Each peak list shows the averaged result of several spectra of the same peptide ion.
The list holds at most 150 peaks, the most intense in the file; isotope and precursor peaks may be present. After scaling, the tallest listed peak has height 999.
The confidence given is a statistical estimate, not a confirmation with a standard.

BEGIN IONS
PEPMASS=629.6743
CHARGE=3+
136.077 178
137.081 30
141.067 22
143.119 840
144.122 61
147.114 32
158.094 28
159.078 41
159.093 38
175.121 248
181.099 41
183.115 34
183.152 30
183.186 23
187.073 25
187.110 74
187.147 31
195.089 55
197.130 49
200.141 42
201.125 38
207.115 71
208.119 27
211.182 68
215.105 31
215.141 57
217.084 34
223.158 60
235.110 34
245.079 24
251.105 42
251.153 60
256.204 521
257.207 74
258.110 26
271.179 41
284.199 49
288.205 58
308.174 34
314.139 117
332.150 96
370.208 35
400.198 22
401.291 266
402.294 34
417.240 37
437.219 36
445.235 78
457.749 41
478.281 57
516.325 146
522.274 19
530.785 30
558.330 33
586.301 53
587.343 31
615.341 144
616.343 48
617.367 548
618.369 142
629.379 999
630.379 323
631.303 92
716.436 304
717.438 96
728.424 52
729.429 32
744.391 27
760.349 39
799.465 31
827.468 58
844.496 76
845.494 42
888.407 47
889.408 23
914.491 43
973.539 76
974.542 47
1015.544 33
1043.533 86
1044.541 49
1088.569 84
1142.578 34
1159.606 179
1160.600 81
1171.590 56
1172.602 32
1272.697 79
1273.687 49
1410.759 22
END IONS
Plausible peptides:
1. (cam)-LIGHHIADEQVTDILR	favoured
2. LIGH(cam)HIADEQVTDILR	outside chance
Source protein: Phenylalanine--tRNA ligase beta subunit (pheT, P07395) | Residues: 416-431
Interpreted peaks (best match): 175.121 [y1], 288.205 [y2], 401.291 [y3], 617.367 [y5], 716.436 [y6], 844.496 [y7], 973.539 [y8], 1088.569 [y9], 1159.606 [y10], 1272.697 [y11], 284.199 [b2], 478.281 [b4], 615.341 [b5], 308.174 [b5++], 728.424 [b6], 799.465 [b7], 914.491 [b8], 457.749 [b8++], 1043.533 [b9], 522.274 [b9++], 1171.590 [b10], 586.301 [b10++], 158.094 [y1-NH3], 271.179 [y2-NH3], 827.468 [y7-NH3], 1142.578 [y10-NH3], 143.119 [a1], 256.204 [a2], 587.343 [a5], 1015.544 [a9], 159.078 [int(AD-CO)], 183.115 [int(VT-H2O)], 187.073 [int(AD)], 195.089 [int(GH)], 201.125 [int(VT)], 217.084 [int(TD)], 223.158 [int(HI-CO)], 245.079 [int(DE)], 251.153 [int(HI)], 258.110 [int(EQ)], 332.150 [int(GHH)], 437.219 [int(HIAD)], 445.235 [int(IGHH)], 144.122 [a1 isotope], 257.207 [a2 isotope], 402.294 [y3 isotope], 616.343 [b5 isotope], 618.369 [y5 isotope], 717.438 [y6 isotope], 729.429 [b6 isotope], 845.494 [y7 isotope], 974.542 [y8 isotope], 1044.541 [b9 isotope], 1160.600 [y10 isotope], 1172.602 [b10 isotope], 1273.687 [y11 isotope]

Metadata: The sample was obtained from Escherichia coli. MS/MS fragmentation: HCD.